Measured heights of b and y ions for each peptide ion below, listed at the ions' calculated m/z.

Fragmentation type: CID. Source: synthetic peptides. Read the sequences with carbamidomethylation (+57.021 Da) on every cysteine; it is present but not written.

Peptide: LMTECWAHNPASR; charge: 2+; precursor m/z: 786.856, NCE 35
245.13   15 <b2>
262.15   45 <y2>
333.19   15 <y3>
341.17   30 <y6(2+)>
346.18   61 <b3>
430.24   712 <y4>
469.73   121 <y8(2+)>
475.22   30 <b4>
544.28   1000 <y5>
549.75   106 <y9(2+)>
572.24   91 <b9(2+)>
614.27   121 <y10(2+)>
635.25   45 <b5>
656.28   76 <b11(2+)>
664.79   788 <y11(2+)>
681.34   894 <y6>
699.80   30 <b12(2+)>
730.31   803 <y12(2+)>
752.38   727 <y7>
821.33   15 <b6>
892.37   76 <b7>
938.46   439 <y8>
1029.43   424 <b8>
1098.49   364 <y9>
1143.47   591 <b9>
1227.53   91 <y10>
1240.52   45 <b10>
1311.56   76 <b11>
1328.58   121 <y11>
1398.59   61 <b12>

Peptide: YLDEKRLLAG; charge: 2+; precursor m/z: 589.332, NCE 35
260.16   20 <y3>
277.15   230 <b2>
325.16   10 <b5(2+)>
329.22   60 <y6(2+)>
373.24   30 <y4>
392.18   240 <b3>
393.75   250 <y7(2+)>
403.21   30 <b6(2+)>
451.26   780 <y8(2+)>
459.76   80 <b7(2+)>
507.80   540 <y9(2+)>
516.30   670 <b8(2+)>
521.22   130 <b4>
529.35   350 <y5>
551.82   790 <b9(2+)>
649.32   20 <b5>
657.44   410 <y6>
786.48   410 <y7>
805.42   80 <b6>
901.51   1000 <y8>
918.50   110 <b7>
1014.59   110 <y9>
1031.59   80 <b8>

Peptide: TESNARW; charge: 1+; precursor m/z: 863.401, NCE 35
361.20   20 <y2>
432.17   50 <b4>
503.21   60 <b5>
546.28   20 <y4>
633.31   1000 <y5>
659.31   380 <b6>
762.35   20 <y6>

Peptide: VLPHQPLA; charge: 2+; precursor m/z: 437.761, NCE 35
213.16   350 <b2>
300.19   50 <y3>
331.68   200 <y6(2+)>
336.70   50 <b6(2+)>
388.23   20 <y7(2+)>
393.24   400 <b7(2+)>
428.25   90 <y4>
447.27   20 <b4>
565.31   50 <y5>
575.33   60 <b5>
662.36   1000 <y6>
672.38   40 <b6>
785.47   20 <b7>

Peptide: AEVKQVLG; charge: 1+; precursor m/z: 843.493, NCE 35
300.16   30 <b3>
428.25   40 <b4>
544.35   90 <y5>
556.31   190 <b5>
643.41   140 <y6>
655.38   640 <b6>
768.46   1000 <b7>

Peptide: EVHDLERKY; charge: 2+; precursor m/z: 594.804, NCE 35
310.18   40 <y2>
366.18   70 <b3>
412.22   20 <y6(2+)>
440.22   40 <b7(2+)>
466.28   220 <y3>
481.20   1000 <b4>
504.27   290 <b8(2+)>
530.28   230 <y8(2+)>
708.40   250 <y5>
723.33   90 <b6>
823.43   290 <y6>
879.43   60 <b7>
960.49   50 <y7>
1007.53   10 <b8>

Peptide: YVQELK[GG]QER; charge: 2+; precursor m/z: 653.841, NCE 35
263.14   160 <b2>
304.16   150 <y2>
337.68   10 <y4(2+)>
391.20   240 <b3>
394.22   40 <y5(2+)>
432.22   630 <y3>
458.75   30 <y6(2+)>
502.26   40 <b7(2+)>
520.24   270 <b4>
522.78   700 <y7(2+)>
572.31   210 <y8(2+)>
633.32   280 <b5>
674.36   1000 <y4>
787.44   500 <y5>
875.46   310 <b6>
916.48   790 <y6>
1003.52   110 <b7>
1044.54   490 <y7>
1132.56   190 <b8>
1143.61   10 <y8>

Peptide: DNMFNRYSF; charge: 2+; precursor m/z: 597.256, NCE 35
230.08   97 <b2>
253.12   139 <y2>
343.67   69 <y5(2+)>
361.12   83 <b3>
416.18   56 <y3>
417.20   28 <y6(2+)>
471.20   42 <b7(2+)>
482.72   208 <y7(2+)>
508.19   83 <b4>
514.72   1000 <b8(2+)>
539.74   458 <y8(2+)>
572.28   153 <y4>
622.23   28 <b5>
686.33   194 <y5>
778.33   125 <b6>
833.39   208 <y6>
941.39   236 <b7>
964.43   97 <y7>
1028.43   389 <b8>

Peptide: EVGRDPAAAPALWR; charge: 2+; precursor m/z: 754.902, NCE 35
361.20   20 <y2>
428.25   50 <y8(2+)>
442.24   80 <b4>
474.28   20 <y3>
482.75   10 <b10(2+)>
557.27   510 <b5>
640.85   40 <y12(2+)>
642.37   140 <y5>
667.85   10 <b13(2+)>
690.38   570 <y13(2+)>
713.41   90 <y6>
725.36   20 <b7>
784.45   70 <y7>
796.39   40 <b8>
855.48   30 <y8>
867.43   110 <b9>
952.54   1000 <y9>
1035.52   40 <b11>
1067.56   90 <y10>
1148.61   70 <b12>
1334.69   60 <b13>

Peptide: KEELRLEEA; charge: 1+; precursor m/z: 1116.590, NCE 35
500.27   20 <b4>
617.33   40 <y5>
656.37   180 <b5>
730.41   940 <y6>
769.46   80 <b6>
859.45   590 <y7>
898.50   770 <b7>
988.49   90 <y8>
1027.54   1000 <b8>

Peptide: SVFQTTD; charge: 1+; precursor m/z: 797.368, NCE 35
334.18   64 <b3>
336.14   43 <y3>
462.23   309 <b4>
464.20   245 <y4>
563.28   1000 <b5>
611.27   915 <y5>
664.33   702 <b6>

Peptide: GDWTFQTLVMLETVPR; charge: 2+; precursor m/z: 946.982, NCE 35
272.17   130 <y2>
371.24   180 <y3>
460.18   40 <b4>
472.29   310 <y4>
579.83   10 <y10(2+)>
601.33   640 <y5>
607.25   60 <b5>
714.41   500 <y6>
717.39   40 <y12(2+)>
735.31   60 <b6>
767.92   20 <y13(2+)>
836.36   80 <b7>
845.45   1000 <y7>
860.96   20 <y14(2+)>
918.47   20 <y15(2+)>
949.44   20 <b8>
1048.51   410 <b9>
1057.61   290 <y9>
1158.66   330 <y10>
1179.55   280 <b10>
1286.71   280 <y11>
1292.63   380 <b11>
1421.68   190 <b12>
1433.78   100 <y12>
1522.72   240 <b13>
1534.83   30 <y13>
1621.79   180 <b14>

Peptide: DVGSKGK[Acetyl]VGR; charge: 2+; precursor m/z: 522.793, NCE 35
175.12   60 <y1>
215.10   60 <b2>
232.14   40 <y2>
244.13   20 <b5(2+)>
272.12   30 <b3>
331.21   70 <y3>
343.72   70 <y6(2+)>
357.69   20 <b7(2+)>
359.16   60 <b4>
387.24   100 <y7(2+)>
407.23   40 <b8(2+)>
415.75   600 <y8(2+)>
435.74   20 <b9(2+)>
465.28   1000 <y9(2+)>
487.25   50 <b5>
501.31   130 <y4>
544.27   50 <b6>
558.34   430 <y5>
686.43   100 <y6>
714.38   40 <b7>
773.46   30 <y7>
813.45   40 <b8>
830.48   150 <y8>
870.47   60 <b9>

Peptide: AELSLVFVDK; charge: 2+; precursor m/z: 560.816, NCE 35
201.09   310 <b2>
262.14   120 <y2>
304.18   10 <y5(2+)>
314.17   200 <b3>
361.21   190 <y3>
401.20   120 <b4>
404.23   30 <y7(2+)>
460.78   170 <y8(2+)>
508.28   510 <y4>
514.29   260 <b5>
525.30   110 <y9(2+)>
607.34   520 <y5>
613.36   240 <b6>
720.43   250 <y6>
760.42   90 <b7>
807.46   620 <y7>
859.49   160 <b8>
920.55   1000 <y8>
974.52   90 <b9>